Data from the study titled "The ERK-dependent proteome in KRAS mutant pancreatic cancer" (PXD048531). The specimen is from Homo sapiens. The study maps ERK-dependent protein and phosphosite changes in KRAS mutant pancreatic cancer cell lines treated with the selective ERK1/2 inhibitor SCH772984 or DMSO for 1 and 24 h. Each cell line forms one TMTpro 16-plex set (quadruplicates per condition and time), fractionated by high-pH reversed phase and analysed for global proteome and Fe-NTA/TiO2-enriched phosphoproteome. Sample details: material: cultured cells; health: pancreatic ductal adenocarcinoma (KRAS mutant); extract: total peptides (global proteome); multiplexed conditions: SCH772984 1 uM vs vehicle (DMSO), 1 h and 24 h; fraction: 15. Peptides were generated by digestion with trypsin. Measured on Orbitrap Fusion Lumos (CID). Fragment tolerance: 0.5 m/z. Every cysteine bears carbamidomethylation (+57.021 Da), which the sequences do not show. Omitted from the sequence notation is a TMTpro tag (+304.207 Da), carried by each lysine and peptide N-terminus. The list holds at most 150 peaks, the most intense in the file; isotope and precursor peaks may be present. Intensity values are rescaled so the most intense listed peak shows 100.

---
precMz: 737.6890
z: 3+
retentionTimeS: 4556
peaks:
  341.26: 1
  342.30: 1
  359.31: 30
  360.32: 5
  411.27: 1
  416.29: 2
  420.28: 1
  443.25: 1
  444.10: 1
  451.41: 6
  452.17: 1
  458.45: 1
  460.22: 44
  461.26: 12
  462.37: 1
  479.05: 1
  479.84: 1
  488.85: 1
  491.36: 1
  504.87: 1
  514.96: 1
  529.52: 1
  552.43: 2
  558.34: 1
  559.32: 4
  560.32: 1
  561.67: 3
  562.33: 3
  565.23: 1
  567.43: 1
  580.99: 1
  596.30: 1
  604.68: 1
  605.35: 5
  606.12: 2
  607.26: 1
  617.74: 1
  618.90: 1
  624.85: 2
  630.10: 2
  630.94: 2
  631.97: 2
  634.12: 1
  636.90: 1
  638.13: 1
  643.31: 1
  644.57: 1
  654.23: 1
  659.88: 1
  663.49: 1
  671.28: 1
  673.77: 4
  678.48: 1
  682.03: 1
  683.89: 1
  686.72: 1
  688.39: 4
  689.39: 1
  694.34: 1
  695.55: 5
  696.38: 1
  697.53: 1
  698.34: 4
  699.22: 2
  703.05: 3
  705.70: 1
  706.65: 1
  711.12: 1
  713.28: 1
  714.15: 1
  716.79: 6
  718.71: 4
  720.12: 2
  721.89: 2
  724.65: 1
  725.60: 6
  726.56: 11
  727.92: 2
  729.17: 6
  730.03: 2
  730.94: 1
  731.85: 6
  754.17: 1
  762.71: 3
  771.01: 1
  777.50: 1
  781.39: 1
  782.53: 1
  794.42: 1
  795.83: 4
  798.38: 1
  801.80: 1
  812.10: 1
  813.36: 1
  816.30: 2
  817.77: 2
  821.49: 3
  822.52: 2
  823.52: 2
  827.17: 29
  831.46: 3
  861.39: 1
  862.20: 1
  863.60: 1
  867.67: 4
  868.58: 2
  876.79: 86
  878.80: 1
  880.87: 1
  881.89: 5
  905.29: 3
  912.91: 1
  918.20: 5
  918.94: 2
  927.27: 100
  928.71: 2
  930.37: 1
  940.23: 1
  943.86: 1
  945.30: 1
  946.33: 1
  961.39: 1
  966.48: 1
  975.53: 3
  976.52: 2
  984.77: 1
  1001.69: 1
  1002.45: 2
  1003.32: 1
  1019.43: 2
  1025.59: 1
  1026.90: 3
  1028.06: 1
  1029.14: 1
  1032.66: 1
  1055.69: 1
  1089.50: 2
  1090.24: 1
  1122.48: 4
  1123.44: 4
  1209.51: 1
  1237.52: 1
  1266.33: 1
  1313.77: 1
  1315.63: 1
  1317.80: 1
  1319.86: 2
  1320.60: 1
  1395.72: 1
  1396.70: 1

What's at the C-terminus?
Arginine [R].

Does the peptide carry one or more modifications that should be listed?
No, none.

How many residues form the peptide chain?
It has 17 residues.

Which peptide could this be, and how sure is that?
  DFSASYFSGEQEVTPSR: 99%

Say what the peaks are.
359.31 = y(3) | 460.22 = y(4) | 559.32 = y(5) | 688.39 = y(6) | 816.30 = y(7) | 1002.45 = y(9) | 1122.48 = b(7) | 605.35 = b(8)^2 | 698.34 = b(10)^2 | 827.17 = b(12)^2 | 876.79 = b(13)^2 | 927.27 = b(14)^2 | 624.85 = b(9)-18^2 | 731.85 = precursor-18^3 | 360.32 = y(3)+i | 461.26 = y(4)+i | 560.32 = y(5)+i | 689.39 = y(6)+i | 1003.32 = y(9)+i

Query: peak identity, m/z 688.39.
The ion y(6) accounts for m/z 688.39: the last 6 residues (EVTPSR), charge 1+.